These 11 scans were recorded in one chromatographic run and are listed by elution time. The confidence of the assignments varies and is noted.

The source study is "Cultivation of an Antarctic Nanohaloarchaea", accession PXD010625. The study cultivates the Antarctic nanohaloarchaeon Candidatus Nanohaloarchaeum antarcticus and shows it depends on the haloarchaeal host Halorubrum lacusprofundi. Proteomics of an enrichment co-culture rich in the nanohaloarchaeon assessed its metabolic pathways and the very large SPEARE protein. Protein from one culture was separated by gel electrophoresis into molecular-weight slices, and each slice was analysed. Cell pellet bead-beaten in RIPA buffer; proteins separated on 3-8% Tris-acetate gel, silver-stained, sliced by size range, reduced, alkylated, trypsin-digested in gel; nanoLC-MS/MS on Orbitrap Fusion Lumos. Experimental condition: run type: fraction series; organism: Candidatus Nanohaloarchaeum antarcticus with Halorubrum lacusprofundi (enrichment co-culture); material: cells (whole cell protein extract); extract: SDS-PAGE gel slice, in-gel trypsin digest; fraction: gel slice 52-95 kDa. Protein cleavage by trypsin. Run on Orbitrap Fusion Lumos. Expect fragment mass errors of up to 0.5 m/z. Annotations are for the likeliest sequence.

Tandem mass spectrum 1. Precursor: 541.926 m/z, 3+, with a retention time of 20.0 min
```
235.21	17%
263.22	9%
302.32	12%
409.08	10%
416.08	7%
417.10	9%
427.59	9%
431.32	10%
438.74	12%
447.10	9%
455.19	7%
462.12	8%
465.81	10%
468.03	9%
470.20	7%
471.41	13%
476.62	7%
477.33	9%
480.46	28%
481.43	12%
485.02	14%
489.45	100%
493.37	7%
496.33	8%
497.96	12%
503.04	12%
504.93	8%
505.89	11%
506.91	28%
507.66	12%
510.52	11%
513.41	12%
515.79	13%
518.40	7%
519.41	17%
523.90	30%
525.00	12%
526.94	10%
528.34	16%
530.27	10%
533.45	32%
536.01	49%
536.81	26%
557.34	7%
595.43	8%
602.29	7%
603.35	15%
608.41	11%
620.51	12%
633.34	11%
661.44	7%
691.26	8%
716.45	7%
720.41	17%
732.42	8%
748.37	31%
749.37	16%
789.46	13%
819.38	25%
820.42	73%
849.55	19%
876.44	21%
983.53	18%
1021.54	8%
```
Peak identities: 603.35 = y_4; 732.42 = y_5; 789.46 = y_6; 876.44 = y_7; 438.74 = y_7++; 519.41 = b_5; 748.37 = b_7; 447.10 = b_9++; 1021.54 = b_10; 608.41 = b_11++; 602.29 = b_6-H2O; 716.45 = b_13-H2O++; 536.01 = parent-H2O+++; 749.37 = b_7 isotope
Putative peptide: FRGSATQSGEH[+57.0215]AYR
Certainty: 75%

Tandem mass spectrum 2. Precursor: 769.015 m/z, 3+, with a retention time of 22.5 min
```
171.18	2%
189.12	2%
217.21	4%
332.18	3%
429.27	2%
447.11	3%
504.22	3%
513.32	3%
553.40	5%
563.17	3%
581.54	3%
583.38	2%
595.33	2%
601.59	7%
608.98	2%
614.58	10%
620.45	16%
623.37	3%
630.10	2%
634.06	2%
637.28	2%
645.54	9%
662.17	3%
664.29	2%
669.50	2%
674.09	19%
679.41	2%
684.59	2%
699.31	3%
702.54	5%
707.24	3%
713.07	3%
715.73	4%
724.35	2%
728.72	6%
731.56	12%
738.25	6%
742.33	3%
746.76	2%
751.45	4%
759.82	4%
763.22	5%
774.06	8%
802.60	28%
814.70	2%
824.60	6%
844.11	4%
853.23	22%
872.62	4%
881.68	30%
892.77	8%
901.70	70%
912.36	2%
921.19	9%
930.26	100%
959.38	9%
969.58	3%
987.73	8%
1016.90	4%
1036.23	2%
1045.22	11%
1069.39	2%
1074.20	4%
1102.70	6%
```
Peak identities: -
Putative peptide: no confident match

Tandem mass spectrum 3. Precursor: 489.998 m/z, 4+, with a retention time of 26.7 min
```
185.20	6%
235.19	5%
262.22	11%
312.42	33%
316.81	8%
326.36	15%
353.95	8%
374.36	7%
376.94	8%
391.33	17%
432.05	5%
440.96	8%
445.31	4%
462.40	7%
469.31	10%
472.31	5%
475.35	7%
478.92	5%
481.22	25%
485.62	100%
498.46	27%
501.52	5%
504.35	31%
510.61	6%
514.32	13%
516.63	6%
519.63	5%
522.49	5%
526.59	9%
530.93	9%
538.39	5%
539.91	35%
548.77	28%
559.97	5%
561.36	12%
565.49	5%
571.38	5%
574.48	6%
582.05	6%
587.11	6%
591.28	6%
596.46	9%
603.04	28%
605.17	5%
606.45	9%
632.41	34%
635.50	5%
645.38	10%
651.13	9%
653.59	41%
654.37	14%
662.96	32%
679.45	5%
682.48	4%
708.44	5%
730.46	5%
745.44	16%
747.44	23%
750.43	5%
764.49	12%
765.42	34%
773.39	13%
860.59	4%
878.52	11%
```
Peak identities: 262.22 = y_2; 391.33 = y_3; 504.35 = y_4; 632.41 = y_5; 316.81 = y_5++; 747.44 = y_6; 860.59 = y_7; 574.48 = y_10++; 603.04 = y_11++; 653.59 = y_12++; 750.43 = y_14++; 514.32 = b_5; 326.36 = b_6++; 376.94 = b_7++; 440.96 = b_9++; 498.46 = b_10++; 548.77 = b_11++; 662.96 = b_13++; 730.46 = y_6-NH3; 539.91 = b_11-H2O++; 596.46 = b_12-H2O++; 485.62 = parent-H2O++++
Putative peptide: GRGWGHTGADTLDKLESR picked at isotope +1
Certainty: 99%

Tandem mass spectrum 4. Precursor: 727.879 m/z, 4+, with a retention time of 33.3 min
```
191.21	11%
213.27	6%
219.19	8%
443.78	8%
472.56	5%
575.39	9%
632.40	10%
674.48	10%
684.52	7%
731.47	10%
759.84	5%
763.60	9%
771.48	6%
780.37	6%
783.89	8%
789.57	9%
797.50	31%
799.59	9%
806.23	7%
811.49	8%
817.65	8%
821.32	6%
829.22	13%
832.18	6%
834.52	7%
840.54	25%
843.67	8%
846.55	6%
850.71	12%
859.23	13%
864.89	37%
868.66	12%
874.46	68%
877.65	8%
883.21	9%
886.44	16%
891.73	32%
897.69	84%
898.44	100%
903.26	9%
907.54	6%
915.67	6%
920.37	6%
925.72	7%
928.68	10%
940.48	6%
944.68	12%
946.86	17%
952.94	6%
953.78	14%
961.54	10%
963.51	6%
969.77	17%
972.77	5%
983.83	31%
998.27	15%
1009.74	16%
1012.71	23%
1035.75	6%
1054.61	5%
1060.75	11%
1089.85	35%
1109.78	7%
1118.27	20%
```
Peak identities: -
Putative peptide: no confident match

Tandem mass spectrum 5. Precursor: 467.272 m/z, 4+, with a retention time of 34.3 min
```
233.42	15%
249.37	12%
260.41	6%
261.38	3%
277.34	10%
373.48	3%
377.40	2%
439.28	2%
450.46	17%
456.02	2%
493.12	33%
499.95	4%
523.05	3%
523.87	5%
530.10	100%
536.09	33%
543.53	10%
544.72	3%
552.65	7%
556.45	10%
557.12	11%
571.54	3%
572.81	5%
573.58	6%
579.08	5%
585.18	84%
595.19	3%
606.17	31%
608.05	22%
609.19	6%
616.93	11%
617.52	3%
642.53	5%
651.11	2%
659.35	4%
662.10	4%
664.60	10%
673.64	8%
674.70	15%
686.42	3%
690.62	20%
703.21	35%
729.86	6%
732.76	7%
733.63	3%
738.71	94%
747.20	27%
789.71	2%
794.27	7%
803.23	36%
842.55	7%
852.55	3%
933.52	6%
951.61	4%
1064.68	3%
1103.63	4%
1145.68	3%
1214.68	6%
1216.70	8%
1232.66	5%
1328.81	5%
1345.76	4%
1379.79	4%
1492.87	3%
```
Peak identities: 543.53 = y_5; 842.55 = y_8; 499.95 = y_9++; 556.45 = y_10++; 606.17 = y_11++; 674.70 = y_12++; 703.21 = y_13++; 738.71 = y_14++; 493.12 = y_14+++; 803.23 = y_15++; 662.10 = b_12++; 1492.87 = b_14; 747.20 = b_14++; 1103.63 = b_10-NH3; 536.09 = b_15+++ or y_15+++; 544.72 = y_5 isotope
Putative peptide: LFEAGHVLRPSDLGLLK picked at isotope +1
Certainty: 99%

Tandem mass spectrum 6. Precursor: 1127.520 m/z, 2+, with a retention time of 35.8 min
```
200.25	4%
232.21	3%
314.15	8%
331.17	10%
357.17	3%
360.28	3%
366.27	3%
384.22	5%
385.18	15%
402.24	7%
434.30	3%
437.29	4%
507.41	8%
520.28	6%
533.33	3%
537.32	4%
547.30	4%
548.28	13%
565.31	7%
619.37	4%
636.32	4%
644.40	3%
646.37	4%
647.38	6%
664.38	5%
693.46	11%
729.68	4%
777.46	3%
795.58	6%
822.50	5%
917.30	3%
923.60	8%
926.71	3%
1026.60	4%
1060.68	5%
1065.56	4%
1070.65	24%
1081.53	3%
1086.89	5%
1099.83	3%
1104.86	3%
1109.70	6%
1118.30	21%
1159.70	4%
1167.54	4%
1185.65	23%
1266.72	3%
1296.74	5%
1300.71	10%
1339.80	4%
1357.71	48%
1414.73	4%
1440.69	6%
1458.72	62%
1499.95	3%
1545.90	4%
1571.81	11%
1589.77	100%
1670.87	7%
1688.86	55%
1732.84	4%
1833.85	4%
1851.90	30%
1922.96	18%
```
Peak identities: 232.21 = y_2; 360.28 = y_3; 507.41 = y_4; 693.46 = y_6; 822.50 = y_7; 923.60 = y_8; 1070.65 = y_9; 1185.65 = y_10; 1300.71 = y_11; 1357.71 = y_12; 1458.72 = y_13; 1589.77 = y_14; 1688.86 = y_15; 1851.90 = y_16; 926.71 = y_16++; 1922.96 = y_17; 200.25 = b_2; 331.17 = b_3; 402.24 = b_4; 565.31 = b_5; 664.38 = b_6; 1167.54 = y_10-H2O; 1339.80 = y_12-H2O; 1440.69 = y_13-H2O; 1571.81 = y_14-H2O; 1670.87 = y_15-H2O; 1833.85 = y_16-H2O; 314.15 = b_3-NH3; 384.22 = b_4-H2O; 385.18 = b_4-NH3; 547.30 = b_5-H2O; 548.28 = b_5-NH3; 646.37 = b_6-H2O; 647.38 = b_6-NH3; 777.46 = b_7-H2O; 1414.73 = b_13-NH3; 537.32 = a_5; 636.32 = a_6; 1118.30 = parent-H2O++
Putative peptide: QAMAYVMTGDDFTESVFKGR picked at isotope +1
Certainty: 99%

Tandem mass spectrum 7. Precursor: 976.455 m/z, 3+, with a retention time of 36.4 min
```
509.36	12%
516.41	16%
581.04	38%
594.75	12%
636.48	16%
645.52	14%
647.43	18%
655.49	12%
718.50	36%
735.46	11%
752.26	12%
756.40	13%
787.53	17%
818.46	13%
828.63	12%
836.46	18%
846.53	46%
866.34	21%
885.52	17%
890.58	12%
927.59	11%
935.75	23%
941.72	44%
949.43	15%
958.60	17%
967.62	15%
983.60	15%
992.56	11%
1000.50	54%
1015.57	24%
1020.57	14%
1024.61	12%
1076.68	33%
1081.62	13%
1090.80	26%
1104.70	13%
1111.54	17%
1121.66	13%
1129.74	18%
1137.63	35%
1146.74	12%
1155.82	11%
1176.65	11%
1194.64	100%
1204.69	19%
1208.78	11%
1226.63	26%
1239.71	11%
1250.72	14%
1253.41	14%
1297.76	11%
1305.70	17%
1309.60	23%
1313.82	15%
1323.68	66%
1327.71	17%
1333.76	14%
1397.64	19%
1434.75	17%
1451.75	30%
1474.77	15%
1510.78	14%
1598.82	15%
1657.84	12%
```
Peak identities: 516.41 = y_4; 647.43 = y_5; 718.50 = y_6; 846.53 = y_7; 1137.63 = y_9; 1194.64 = y_10; 1323.68 = y_11; 1451.75 = y_12; 1598.82 = y_13; 885.52 = b_9; 1000.50 = b_10; 1226.63 = b_12; 1327.71 = b_13; 1474.77 = b_14; 866.34 = b_16++; 1104.70 = b_20++; 1176.65 = y_10-H2O; 1305.70 = y_11-H2O; 1434.75 = y_12-NH3; 1309.60 = b_13-H2O; 655.49 = b_13-H2O++; 967.62 = b_18-H2O++
Putative peptide: SGTDMPKPADPETFQEGYQQAMEVIR picked at isotope +2
Certainty: 90%

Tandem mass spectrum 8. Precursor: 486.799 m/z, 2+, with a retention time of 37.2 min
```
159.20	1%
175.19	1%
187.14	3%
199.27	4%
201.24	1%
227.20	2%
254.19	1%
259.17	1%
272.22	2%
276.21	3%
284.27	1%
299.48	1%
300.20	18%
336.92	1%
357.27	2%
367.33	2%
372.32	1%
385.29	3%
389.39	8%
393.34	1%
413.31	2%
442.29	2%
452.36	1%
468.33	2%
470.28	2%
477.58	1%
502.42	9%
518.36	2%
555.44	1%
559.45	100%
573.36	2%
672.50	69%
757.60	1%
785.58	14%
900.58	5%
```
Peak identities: 175.19 = y_1; 276.21 = y_2; 389.39 = y_3; 502.42 = y_4; 559.45 = y_5; 672.50 = y_6; 785.58 = y_7; 900.58 = y_8; 187.14 = b_2; 300.20 = b_3; 413.31 = b_4; 470.28 = b_5; 272.22 = a_3; 385.29 = a_4
Putative peptide: ADILGLITR picked at isotope +1
Certainty: 99%

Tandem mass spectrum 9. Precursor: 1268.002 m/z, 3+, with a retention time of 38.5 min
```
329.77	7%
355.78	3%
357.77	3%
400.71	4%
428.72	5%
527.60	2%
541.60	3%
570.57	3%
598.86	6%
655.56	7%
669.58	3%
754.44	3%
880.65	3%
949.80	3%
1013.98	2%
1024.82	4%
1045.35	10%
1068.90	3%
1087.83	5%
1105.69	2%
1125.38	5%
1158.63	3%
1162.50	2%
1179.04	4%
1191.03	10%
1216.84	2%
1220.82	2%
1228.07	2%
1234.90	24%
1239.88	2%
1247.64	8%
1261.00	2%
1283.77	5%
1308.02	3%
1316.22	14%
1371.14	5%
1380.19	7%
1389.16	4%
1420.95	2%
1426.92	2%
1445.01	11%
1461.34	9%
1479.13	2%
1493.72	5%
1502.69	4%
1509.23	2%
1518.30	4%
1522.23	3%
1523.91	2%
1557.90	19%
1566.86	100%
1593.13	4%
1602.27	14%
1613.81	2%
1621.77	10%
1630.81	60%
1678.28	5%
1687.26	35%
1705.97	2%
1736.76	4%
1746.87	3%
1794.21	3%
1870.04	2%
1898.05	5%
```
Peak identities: 655.56 = y_7; 754.44 = y_8; 1234.90 = y_13; 1445.01 = y_15; 1316.22 = y_26++; 1566.86 = y_30++; 1045.35 = y_30+++; 1687.26 = y_33++; 1158.63 = y_34+++; 669.58 = b_8; 1420.95 = b_14; 1105.69 = b_22++; 1228.07 = b_24++; 949.80 = y_10-H2O; 1216.84 = y_13-H2O; 1426.92 = y_15-H2O; 1557.90 = y_30-H2O++; 1191.03 = y_35-H2O+++ or y_24++; 1602.27 = y_31++ or b_32++; 1630.81 = y_32++ or b_33++
Putative peptide: AAADVLGAPLYQHLGGAFRGEN[+0.9840]FPIPLGNVVGGGEHAK picked at isotope +1
Certainty: 90%

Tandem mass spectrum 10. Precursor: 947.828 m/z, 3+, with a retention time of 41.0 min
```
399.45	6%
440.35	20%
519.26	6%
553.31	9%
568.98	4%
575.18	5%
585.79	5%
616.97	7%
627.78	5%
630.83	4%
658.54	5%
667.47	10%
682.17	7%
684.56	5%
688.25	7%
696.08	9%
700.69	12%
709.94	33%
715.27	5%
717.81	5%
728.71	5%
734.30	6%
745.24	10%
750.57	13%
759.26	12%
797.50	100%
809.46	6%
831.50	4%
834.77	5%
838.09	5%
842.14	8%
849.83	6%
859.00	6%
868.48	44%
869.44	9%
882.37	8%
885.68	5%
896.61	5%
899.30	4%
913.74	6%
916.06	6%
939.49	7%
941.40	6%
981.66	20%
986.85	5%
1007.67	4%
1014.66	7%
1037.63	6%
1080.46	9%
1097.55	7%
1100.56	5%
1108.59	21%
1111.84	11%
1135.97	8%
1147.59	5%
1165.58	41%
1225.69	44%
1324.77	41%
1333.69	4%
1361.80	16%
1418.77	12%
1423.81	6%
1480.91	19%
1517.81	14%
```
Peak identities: -
Putative peptide: no peptide assigned

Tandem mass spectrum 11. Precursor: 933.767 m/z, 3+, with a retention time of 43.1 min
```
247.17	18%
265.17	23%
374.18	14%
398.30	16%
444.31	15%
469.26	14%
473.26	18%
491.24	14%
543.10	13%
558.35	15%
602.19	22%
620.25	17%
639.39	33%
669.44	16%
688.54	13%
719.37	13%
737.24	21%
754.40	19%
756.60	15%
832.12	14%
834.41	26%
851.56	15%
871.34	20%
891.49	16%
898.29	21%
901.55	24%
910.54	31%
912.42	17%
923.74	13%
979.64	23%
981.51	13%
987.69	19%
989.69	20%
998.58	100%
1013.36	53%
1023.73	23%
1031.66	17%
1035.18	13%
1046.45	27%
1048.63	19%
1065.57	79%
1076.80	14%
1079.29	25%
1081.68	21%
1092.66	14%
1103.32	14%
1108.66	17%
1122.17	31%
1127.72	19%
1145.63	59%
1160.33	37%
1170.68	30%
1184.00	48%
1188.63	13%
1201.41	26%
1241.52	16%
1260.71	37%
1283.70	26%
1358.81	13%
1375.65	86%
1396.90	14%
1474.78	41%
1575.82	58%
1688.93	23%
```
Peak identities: 398.30 = y_3; 469.26 = y_4; 639.39 = y_6; 754.40 = y_7; 901.55 = y_8; 998.58 = y_9; 1145.63 = y_10; 1260.71 = y_11; 1375.65 = y_12; 688.54 = y_12++; 1474.78 = y_13; 1575.82 = y_14; 1688.93 = y_15; 910.54 = y_16++; 1031.66 = y_18++; 979.64 = b_8; 1201.41 = b_21++; 981.51 = y_9-NH3; 1127.72 = y_10-H2O; 491.24 = b_4-H2O; 620.25 = b_5-H2O; 719.37 = b_6-H2O; 265.17 = a_2
Putative peptide: Q[+0.9840]YESEVLEMLTVDDFPFDGLAHNK picked at isotope +1
Certainty: 90%